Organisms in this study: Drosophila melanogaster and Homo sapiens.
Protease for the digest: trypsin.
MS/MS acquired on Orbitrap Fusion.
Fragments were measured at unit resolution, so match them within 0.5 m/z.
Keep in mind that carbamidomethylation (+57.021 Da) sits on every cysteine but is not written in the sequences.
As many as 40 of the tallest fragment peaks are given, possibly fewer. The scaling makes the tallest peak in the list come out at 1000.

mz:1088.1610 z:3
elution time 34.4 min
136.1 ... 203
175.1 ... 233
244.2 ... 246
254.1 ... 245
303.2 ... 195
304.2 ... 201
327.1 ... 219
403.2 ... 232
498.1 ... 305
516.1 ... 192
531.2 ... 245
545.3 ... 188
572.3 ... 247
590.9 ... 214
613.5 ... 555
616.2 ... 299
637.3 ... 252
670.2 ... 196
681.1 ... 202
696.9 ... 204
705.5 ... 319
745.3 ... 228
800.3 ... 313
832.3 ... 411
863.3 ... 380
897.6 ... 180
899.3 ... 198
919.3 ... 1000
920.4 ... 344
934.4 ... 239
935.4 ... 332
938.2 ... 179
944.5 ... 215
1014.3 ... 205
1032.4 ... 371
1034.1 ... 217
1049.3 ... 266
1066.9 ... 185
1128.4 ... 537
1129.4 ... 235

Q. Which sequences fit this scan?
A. {"HEQELYVDNPLAAMFDDGPADAGQFQVER": "99%"}

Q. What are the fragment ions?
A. {"175.1": "y1", "304.2": "y2", "403.2": "y3", "531.2": "y4", "863.3": "y7", "934.4": "y8", "637.3": "b5", "800.3": "b6", "899.3": "b7", "1014.3": "b8", "1128.4": "b9", "613.5": "b10^2", "705.5": "b12^2", "1032.4": "y9-NH3", "136.1": "imm Y", "1129.4": "b9 13C"}

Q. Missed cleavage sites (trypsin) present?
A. The peptide contains none.

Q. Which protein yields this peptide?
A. Zinc finger protein hangover (hang, Q9VXG1, Drosophila melanogaster), residues 1340 to 1368.